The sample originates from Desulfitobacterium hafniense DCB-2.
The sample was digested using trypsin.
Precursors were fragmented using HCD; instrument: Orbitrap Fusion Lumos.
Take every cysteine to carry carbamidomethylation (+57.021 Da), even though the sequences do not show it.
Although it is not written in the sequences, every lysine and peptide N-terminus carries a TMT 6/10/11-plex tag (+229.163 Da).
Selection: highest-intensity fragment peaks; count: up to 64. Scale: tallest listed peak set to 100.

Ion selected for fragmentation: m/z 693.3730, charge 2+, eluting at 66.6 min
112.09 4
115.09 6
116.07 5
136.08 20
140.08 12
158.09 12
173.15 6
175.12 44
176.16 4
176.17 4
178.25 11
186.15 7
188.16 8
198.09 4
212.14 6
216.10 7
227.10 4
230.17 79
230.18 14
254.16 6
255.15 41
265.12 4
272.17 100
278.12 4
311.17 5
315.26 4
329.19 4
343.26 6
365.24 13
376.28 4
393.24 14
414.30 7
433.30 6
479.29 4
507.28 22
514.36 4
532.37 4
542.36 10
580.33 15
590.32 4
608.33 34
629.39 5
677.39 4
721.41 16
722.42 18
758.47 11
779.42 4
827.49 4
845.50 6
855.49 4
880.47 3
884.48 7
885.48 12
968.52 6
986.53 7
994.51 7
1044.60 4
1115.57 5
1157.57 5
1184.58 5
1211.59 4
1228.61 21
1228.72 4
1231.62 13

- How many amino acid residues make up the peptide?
  Number of residues: 9.

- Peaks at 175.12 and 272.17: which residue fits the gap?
  The separation is 97.05, consistent with proline (P) at residue mass 97.05.

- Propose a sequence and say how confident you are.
  YNTIYTEPR (prob. 0.99)

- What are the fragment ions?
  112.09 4 R-NH3 immonium
115.09 6 unknown
116.07 5 unknown
136.08 20 Y immonium
140.08 12 unknown
158.09 12 y1-NH3
173.15 6 unknown
175.12 44 y1
176.16 4 unknown
176.17 4 unknown
178.25 11 unknown
186.15 7 unknown
188.16 8 unknown
198.09 4 internal NT-H2O
212.14 6 unknown
216.10 7 internal NT
227.10 4 internal EP
230.17 79 intact tag
230.18 14 unknown
254.16 6 y2-H2O
255.15 41 y2-NH3
265.12 4 internal YT
272.17 100 y2
278.12 4 unknown
311.17 5 internal NTI-H2O
315.26 4 unknown
329.19 4 internal NTI
343.26 6 unknown
365.24 13 a1
376.28 4 unknown
393.24 14 b1
414.30 7 unknown
433.30 6 unknown
479.29 4 a2
507.28 22 b2
514.36 4 unknown
532.37 4 unknown
542.36 10 unknown
580.33 15 a3
590.32 4 b3-H2O
608.33 34 b3
629.39 5 unknown
677.39 4 unknown
721.41 16 b4
722.42 18 unknown
758.47 11 unknown
779.42 4 unknown
827.49 4 unknown
845.50 6 unknown
855.49 4 unknown
880.47 3 unknown
884.48 7 b5
885.48 12 unknown
968.52 6 unknown
986.53 7 unknown
994.51 7 unknown
1044.60 4 unknown
1115.57 5 unknown
1157.57 5 unknown
1184.58 5 unknown
1211.59 4 unknown
1228.61 21 unknown
1228.72 4 unknown
1231.62 13 unknown

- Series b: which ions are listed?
  b1, b2, b3, b4 and b5.

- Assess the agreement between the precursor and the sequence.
  The mass error is +9.0 ppm, as the calculated m/z is 693.3668.